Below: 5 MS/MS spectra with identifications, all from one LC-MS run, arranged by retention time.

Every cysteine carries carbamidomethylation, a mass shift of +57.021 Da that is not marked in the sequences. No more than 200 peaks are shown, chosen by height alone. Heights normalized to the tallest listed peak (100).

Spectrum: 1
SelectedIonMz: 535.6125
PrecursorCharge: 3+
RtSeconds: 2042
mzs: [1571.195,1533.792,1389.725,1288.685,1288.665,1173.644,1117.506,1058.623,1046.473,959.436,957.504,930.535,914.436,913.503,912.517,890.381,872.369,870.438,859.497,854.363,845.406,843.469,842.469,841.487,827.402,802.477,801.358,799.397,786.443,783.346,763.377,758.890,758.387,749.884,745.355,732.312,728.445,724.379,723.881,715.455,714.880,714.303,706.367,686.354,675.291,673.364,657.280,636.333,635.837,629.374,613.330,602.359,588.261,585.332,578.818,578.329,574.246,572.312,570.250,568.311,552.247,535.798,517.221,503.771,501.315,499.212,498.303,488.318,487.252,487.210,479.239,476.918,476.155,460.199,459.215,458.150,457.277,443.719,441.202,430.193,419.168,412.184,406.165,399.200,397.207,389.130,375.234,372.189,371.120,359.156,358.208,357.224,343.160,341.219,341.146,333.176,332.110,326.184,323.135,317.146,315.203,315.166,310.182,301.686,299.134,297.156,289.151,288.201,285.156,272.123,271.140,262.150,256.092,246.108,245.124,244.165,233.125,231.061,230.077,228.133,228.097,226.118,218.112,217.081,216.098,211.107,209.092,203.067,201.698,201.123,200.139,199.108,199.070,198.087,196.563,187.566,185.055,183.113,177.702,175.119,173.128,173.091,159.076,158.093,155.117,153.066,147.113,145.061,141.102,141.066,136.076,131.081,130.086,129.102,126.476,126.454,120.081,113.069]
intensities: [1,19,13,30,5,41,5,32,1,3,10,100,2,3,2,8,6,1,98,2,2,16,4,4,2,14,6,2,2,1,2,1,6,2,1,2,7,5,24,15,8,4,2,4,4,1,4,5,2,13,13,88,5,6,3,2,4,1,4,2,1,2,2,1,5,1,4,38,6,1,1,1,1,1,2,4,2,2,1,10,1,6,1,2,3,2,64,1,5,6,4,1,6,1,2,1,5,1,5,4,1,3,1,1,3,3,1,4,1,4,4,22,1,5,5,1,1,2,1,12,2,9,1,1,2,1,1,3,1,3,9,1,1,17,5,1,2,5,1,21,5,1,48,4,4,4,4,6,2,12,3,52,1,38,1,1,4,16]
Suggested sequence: ASGTN(+0.98)DKAGSINILSR (fairly high)
PTMs: deamidation on N5
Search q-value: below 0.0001
Neutral mass: 1603.816 Da
Assigned peaks: y9+ at 930.535, y8+ at 859.497, y5+ at 602.359, y3+ at 375.234, a2+ at 131.081, b2+ at 159.076, y11+ at 1173.644, y4+ at 488.318, y10+ at 1058.623, y12+ at 1288.685, y14++ at 723.881, y2+ at 262.150, y1+ at 175.119, y15+ at 1533.792, b3-H2O+ at 198.087, y6+ at 715.455, y7+ at 802.477, y13+ at 1389.725, b2-H2O+ at 141.066, internal IN at 228.133, internal N(+0.98)DKA at 430.193, internal KA at 200.139, b10+ at 890.381, y14-H2O++ at 714.880, b10-H2O+ at 872.369, internal N(+0.98)DK at 359.156, y5-NH3+ at 585.332, y15-H2O++ at 758.387, internal SG at 145.061, y14++ isotope at 724.379, b12+ at 1117.506, y2-NH3+ at 245.124, internal SI-H2O at 183.113, internal TN(+0.98)D at 332.110, y12-NH3++ at 636.333, internal SGT at 246.108, internal SI-CO at 173.128, b7-H2O+ at 657.280, b4+ at 317.146, y1-NH3+ at 158.093, y8-NH3+ at 842.469, b7+ at 675.291, y13-H2O++ at 686.354, y3-NH3+ at 358.208, y8-H2O+ at 841.487, b4-H2O+ at 299.134, internal N(+0.98)D-CO at 203.067, internal SI at 201.123, internal DKA at 315.166, y9-NH3+ at 913.503, y11-NH3++ at 578.818, y12-H2O++ at 635.837, y9-H2O+ at 912.517, y11-H2O++ at 578.329, internal GTN(+0.98)D at 389.130, internal SGT-H2O at 228.097, internal N(+0.98)D at 231.061, b3+ at 216.098, internal TN(+0.98)DK at 460.199, y15-H2O++ isotope at 758.890, internal DKAG at 372.189, a4+ at 289.151, y3-H2O+ at 357.224, internal TN(+0.98) at 217.081, internal INI at 341.219, y5++ at 301.686, internal TN(+0.98)-H2O at 199.070

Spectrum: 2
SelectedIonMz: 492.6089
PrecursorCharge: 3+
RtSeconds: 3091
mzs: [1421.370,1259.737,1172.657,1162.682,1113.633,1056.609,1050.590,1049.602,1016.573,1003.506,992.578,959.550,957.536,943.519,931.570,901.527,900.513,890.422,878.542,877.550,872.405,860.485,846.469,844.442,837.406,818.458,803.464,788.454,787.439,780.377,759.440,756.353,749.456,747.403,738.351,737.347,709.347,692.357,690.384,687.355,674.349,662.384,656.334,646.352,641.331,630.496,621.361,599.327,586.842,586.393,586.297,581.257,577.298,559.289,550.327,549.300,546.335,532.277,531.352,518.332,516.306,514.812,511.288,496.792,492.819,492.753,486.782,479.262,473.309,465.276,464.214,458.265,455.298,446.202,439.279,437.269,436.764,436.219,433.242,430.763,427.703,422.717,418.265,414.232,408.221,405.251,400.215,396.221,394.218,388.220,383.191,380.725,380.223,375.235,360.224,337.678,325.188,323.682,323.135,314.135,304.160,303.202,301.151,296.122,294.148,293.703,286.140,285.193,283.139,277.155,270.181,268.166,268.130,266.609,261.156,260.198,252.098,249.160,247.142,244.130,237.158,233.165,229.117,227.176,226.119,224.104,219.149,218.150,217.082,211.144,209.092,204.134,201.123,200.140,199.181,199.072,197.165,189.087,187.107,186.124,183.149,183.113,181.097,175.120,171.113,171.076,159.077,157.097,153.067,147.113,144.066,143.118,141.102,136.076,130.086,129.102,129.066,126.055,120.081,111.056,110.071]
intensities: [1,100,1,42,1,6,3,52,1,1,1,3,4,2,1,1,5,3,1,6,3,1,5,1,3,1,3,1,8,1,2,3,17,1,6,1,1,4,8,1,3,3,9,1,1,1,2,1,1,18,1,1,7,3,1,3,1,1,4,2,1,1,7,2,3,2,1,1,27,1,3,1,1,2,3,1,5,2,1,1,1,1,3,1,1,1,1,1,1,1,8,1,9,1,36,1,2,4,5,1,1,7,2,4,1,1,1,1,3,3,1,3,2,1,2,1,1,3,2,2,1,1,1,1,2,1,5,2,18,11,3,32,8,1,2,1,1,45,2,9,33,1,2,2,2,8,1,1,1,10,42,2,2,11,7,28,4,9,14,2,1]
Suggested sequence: DTPLGDKYLIGVGK (high)
PTMs: none
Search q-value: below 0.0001
Neutral mass: 1474.805 Da
Assigned peaks: y12+ at 1259.737, y10+ at 1049.602, a2+ at 189.087, y11+ at 1162.682, y4+ at 360.224, internal PL-CO at 183.149, y2+ at 204.134, y1-H2O+ at 129.102, y5+ at 473.309, b2+ at 217.082, y6+ at 586.393, y7+ at 749.456, imm. Y at 136.076, internal PL at 211.144, y1+ at 147.113, y2-H2O+ at 186.124, internal PLGD at 383.191, internal PLGDK at 511.288, y3+ at 303.202, y1-NH3+ at 130.086, y8+ at 877.550, b3-H2O+ at 296.122, internal PLGDKY at 674.349, y8++ at 439.279, internal YL-CO at 249.160, internal PLG at 268.166, internal YL at 277.155, b8+ at 890.422, internal GDKY at 464.214, internal LG at 171.113, internal LG-CO at 143.118, y2-NH3+ at 187.107, y12-H2O++ at 621.361, internal DK at 244.130, internal KYLI at 518.332, y9++ at 496.792, internal LI-CO at 199.181, internal GDK at 301.151, y9+ at 992.578, internal LGDK at 414.232, y8-NH3++ at 430.763, b2-H2O+ at 199.072, b6-H2O+ at 581.257, b7-H2O+ at 709.347, internal LI at 227.176, y5++ at 237.158, internal GV at 157.097, b9+ at 1003.506, y6++ at 293.703, a3+ at 286.140, y3-H2O+ at 285.193, b3+ at 314.135, internal IGV at 270.181, y7++ at 375.235, internal KYL at 405.251

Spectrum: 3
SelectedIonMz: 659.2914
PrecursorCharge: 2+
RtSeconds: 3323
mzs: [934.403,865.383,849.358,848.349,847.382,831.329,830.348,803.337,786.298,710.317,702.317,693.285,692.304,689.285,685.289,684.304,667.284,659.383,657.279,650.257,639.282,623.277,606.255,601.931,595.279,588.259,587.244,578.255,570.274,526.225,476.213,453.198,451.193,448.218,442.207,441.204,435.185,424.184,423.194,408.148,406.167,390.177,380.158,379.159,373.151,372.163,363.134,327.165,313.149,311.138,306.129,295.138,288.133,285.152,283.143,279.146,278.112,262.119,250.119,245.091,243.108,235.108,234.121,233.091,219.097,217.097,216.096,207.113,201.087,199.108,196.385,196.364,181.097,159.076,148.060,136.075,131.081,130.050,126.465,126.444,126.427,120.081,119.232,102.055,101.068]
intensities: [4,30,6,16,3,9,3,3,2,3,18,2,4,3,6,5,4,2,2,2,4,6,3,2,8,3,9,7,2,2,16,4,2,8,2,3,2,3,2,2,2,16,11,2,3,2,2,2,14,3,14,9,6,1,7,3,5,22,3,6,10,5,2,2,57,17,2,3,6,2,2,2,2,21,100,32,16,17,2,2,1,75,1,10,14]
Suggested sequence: FNQPTNYFSAE (high)
PTMs: none
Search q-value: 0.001
Neutral mass: 1316.568 Da
Assigned peaks: y1+ at 148.060, imm. F at 120.081, y2+ at 219.097, imm. Y at 136.075, b7+ at 865.383, b2+ at 262.119, internal SA at 159.076, b6+ at 702.317, internal FS-H2O at 217.097, y1-H2O+ at 130.050, b3+ at 390.177, internal SA-CO at 131.081, internal PTNY at 476.213, b7-NH3+ at 848.349, internal PTN at 313.149, y3+ at 306.129, internal NQ at 243.108, imm. E at 102.055, internal PTN-H2O at 295.138, internal YF-CO at 283.143, b2-NH3+ at 245.091, b7-NH3+ isotope at 849.358, b6-NH3+ at 685.289, y2-H2O+ at 201.087, internal PTNYF at 623.277, internal FS at 235.108, b6-H2O+ at 684.304, internal NY at 278.112, y4+ at 453.198, internal PTNYFS at 710.317, internal FS-CO at 207.113, b3-NH3+ at 373.151, internal YF at 311.138, internal NY-CO at 250.119, internal PT-H2O at 181.097, internal TNYF at 526.225, internal TNY at 379.159, internal QPT at 327.165, internal PT at 199.108, a2+ at 234.121, y4-H2O+ at 435.185, b3-H2O+ at 372.163, internal TN at 216.096

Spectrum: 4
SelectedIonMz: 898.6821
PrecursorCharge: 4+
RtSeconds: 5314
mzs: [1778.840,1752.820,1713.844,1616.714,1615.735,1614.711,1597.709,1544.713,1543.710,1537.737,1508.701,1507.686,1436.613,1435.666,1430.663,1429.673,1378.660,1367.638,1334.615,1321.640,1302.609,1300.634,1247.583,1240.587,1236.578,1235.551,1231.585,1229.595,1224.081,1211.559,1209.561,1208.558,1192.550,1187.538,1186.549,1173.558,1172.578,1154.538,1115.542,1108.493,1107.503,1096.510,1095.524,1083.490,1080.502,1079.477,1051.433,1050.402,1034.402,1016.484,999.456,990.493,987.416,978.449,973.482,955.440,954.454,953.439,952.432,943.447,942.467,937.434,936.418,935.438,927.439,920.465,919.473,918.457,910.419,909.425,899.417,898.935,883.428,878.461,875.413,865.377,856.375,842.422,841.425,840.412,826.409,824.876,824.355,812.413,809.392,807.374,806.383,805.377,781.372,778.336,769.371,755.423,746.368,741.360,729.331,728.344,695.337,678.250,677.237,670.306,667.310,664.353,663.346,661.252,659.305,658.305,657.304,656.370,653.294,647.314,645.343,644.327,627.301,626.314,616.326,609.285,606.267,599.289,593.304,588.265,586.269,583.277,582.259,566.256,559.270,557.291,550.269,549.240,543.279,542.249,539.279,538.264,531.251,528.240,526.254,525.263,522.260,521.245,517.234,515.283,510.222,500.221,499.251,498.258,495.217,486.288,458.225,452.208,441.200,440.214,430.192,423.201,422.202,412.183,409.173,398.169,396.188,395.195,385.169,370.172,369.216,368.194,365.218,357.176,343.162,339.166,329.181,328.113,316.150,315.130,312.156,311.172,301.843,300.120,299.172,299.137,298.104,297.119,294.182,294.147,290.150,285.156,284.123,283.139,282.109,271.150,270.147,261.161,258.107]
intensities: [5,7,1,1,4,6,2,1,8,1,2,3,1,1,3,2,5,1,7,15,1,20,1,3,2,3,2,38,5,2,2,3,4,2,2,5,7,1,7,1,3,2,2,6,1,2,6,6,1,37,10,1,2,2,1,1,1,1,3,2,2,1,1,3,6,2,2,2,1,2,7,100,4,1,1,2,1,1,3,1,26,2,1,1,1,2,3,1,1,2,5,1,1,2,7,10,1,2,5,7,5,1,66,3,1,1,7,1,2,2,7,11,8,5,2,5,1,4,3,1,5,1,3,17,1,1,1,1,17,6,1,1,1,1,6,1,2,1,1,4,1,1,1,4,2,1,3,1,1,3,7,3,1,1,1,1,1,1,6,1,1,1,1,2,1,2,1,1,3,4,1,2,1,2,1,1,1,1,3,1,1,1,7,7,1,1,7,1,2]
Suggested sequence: SVENITPADPANPDSIEQVANEAGGVW(+3.99)YPNSAFK (fairly high)
PTMs: oxidation to kynurenine on W27
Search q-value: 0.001
Neutral mass: 3590.699 Da
Assigned peaks: y6+ at 663.346, y11+ at 1229.595, y8+ at 1016.484, y7+ at 826.409, y12+ at 1300.634, internal PADPAN at 566.256, b5+ at 543.279, b6+ at 644.327, y8-NH3+ at 999.456, b6-NH3+ at 627.301, y14+ at 1543.710, y6-H2O+ at 645.343, internal PAN at 283.139, internal PDSIEQ at 670.306, y10+ at 1172.578, b4+ at 430.192, internal PAD at 284.123, y9+ at 1115.542, y33++ at 1752.820, internal TPA at 270.147, internal TPAD at 385.169, b5-NH3+ at 526.254, b9+ at 927.439, internal PDSIE at 542.249, b6-H2O+ at 626.314, a5+ at 515.283, b12-NH3+ at 1192.550, internal ANE at 315.130, y23-NH3++ at 1240.587, internal ENIT at 458.225, b3+ at 316.150, y2+ at 294.182, internal ENI at 357.176, internal ENI-H2O at 339.166, internal NIT-H2O at 311.172, internal EQ at 258.107, y13+ at 1429.673, b9-H2O+ at 909.425, b11+ at 1095.524, internal PDS at 300.120, y15-NH3+ at 1597.709, a6+ at 616.326, internal PANPD at 495.217, b5-H2O+ at 525.263, y16+ at 1713.844, b8+ at 812.413, internal DPAN at 398.169, y7-NH3+ at 809.392, internal PNSA at 370.172, internal VW(+3.99) at 290.150, internal NIT at 329.181, y6+ isotope at 664.353, y14+ isotope at 1544.713, b4-H2O+ at 412.183, internal VAN at 285.156, internal QVA at 299.172, internal PDS-H2O at 282.109, y3+ at 365.218, internal VW(+3.99)YP at 550.269, internal VEN at 343.162, internal ANE-H2O at 297.119, internal PNS at 299.137, internal TPA isotope at 271.150

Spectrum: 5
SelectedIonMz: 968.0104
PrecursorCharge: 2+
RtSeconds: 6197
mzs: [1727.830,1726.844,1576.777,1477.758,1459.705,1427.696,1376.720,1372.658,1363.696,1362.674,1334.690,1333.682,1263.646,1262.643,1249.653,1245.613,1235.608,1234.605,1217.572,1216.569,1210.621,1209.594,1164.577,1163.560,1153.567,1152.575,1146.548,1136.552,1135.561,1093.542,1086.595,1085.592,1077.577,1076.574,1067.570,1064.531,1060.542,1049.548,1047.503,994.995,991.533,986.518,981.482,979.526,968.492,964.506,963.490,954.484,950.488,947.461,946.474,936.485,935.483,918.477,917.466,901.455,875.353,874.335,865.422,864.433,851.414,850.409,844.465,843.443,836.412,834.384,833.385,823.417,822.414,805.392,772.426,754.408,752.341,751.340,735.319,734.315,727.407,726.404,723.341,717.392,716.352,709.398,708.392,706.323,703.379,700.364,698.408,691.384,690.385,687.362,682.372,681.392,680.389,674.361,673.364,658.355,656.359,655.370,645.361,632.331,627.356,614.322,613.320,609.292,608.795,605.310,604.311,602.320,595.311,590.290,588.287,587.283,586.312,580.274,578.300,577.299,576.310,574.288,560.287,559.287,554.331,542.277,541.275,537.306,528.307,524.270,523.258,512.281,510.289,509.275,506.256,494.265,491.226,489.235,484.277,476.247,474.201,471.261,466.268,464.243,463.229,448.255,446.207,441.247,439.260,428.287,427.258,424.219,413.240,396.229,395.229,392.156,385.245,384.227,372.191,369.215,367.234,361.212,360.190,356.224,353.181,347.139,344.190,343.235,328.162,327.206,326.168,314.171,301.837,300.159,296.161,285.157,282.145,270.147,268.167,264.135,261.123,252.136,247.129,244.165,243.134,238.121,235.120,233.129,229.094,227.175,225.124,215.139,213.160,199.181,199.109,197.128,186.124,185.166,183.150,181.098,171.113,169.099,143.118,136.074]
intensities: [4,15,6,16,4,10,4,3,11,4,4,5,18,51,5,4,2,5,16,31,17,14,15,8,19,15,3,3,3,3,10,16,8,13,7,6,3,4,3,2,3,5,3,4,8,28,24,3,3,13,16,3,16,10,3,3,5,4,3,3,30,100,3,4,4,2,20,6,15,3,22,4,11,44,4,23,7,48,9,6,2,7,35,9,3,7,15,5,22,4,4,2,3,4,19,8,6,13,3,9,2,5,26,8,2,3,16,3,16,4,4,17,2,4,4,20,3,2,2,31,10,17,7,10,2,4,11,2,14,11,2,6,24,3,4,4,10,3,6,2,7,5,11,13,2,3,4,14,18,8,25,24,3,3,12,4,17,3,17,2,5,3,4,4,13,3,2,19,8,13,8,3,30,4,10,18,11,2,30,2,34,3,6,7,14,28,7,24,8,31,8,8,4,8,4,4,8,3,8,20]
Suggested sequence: ELAPTTLPYVYGGNVLID (fairly high)
PTMs: none
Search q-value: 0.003
Neutral mass: 1934.006 Da
Assigned peaks: b7+ at 726.404, b7-H2O+ at 708.392, b2+ at 243.134, y2+ at 247.129, b6+ at 613.320, a2+ at 215.139, imm. Y at 136.074, b3+ at 314.171, b6-H2O+ at 595.311, b10+ at 1085.592, a7+ at 698.408, b10+ isotope at 1086.595, b3-H2O+ at 296.161, b2-H2O+ at 225.124, b7-H2O+ isotope at 709.398, b10-H2O+ at 1067.570, b7+ isotope at 727.407, b5-H2O+ at 494.265, b6+ isotope at 614.322, b9+ at 986.518, b14-NH3+ at 1459.705, y7+ at 687.362

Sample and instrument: The material is from Sordaria macrospora. Sample conditions: strain: R19027 (wild type); genotype: wild type; genome: PRJNA391581; material: mycelium; time: 7 days; medium: BMM liquid medium; method: trypsin digestion, pH 8. Digestion protease: trypsin.